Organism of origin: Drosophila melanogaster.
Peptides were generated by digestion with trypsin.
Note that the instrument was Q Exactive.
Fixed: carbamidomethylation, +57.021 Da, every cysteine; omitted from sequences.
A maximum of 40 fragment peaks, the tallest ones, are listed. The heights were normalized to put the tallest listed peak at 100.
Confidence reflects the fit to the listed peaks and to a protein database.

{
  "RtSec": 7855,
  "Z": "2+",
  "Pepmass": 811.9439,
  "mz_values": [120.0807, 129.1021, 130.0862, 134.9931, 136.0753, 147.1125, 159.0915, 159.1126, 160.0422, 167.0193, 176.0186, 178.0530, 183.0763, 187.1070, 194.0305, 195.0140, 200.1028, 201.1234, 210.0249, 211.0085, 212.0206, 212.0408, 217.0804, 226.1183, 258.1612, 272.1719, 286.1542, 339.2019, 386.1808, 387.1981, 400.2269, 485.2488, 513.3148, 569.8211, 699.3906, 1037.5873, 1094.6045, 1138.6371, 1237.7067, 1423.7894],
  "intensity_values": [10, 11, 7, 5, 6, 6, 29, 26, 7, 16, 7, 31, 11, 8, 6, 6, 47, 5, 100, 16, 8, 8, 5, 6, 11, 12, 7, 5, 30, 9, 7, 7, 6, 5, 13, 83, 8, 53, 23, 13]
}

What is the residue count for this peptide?
A total of 13 residues.

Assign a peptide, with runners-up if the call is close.
AQWVTPQIWLQPR
Chance of being right: 99%

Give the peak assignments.
1037.59 = y8 | 1138.64 = y9 | 200.10 = b2 | 386.18 = b3 | 159.09 = imm. W | 1237.71 = y10 | 699.39 = y5 | 1423.79 = y11 | 272.17 = y2 | 258.16 = WV-CO internal | 183.08 = b2-NH3 | 286.15 = WV internal | 400.23 = y3 | 485.25 = b4 | 226.12 = PQ internal | 513.31 = y4 | 201.12 = VT internal | 569.82 = y9++ | 339.20 = PQI internal

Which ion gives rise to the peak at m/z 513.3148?
For m/z 513.3148, the assignment is y4: the last 4 residues (LQPR), charge 1+.

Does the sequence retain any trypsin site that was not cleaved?
Zero missed sites.